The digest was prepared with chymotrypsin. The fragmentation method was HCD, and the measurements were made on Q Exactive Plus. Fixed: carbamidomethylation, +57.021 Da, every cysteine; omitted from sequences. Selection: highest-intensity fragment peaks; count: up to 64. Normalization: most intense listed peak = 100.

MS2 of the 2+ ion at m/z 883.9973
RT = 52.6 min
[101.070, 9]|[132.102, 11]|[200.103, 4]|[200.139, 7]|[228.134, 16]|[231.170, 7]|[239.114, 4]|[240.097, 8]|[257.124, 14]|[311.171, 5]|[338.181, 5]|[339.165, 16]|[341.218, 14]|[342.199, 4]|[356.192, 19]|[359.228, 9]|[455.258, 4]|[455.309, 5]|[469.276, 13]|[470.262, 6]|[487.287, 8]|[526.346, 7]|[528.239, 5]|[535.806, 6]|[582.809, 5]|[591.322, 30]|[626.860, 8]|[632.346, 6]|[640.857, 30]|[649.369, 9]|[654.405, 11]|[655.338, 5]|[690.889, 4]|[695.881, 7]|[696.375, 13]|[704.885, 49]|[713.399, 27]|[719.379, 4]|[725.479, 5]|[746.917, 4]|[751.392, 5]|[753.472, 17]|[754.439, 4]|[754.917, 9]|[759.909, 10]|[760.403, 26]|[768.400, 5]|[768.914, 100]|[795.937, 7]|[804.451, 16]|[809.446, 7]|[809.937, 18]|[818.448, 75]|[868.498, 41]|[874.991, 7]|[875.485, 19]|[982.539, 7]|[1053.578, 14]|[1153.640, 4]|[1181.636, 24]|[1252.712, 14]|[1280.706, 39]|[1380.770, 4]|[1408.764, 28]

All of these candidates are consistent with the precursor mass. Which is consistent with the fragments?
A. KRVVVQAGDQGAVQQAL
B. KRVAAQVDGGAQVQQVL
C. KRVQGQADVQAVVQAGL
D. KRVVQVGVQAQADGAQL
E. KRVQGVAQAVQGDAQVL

Answer: B

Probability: 99%
Peak identities:
* 768.914 = b15^2+
* 818.448 = b16^2+
* 704.885 = b14^2+
* 868.498 = b8
* 1280.706 = b13
* 591.322 = b12^2+
* 640.857 = b13^2+
* 1408.764 = b14
* 760.403 = b15-17^2+
* 1181.636 = b12
* 356.192 = int. QVQ
* 875.485 = prec-17^2+
* 809.937 = b16-17^2+
* 753.472 = b7
* 228.134 = int. QV
* 257.124 = int. QQ
* 1252.712 = a13
* 341.218 = y3-18
* 1053.578 = b11
* 469.276 = y4-18
* 696.375 = b14-17^2+
* 654.405 = b6
* 132.102 = y1
* 759.909 = b15-18^2+
* 359.228 = y3
* 101.070 = imm Q
* 487.287 = y4
* 200.139 = int. QV-28
* 231.170 = y2
* 526.346 = b5
* 874.991 = prec-18^2+
* 982.539 = b10
* 809.446 = b16-18^2+
* 695.881 = b14-18^2+
* 470.262 = y4-17
* 632.346 = b13-17^2+
* 582.809 = b12-17^2+
* 725.479 = a7
* 455.309 = b4
* 200.103 = int. AQ
* 1380.770 = a14
* 455.258 = int. VQQV
* 1153.640 = a12
* 342.199 = y3-17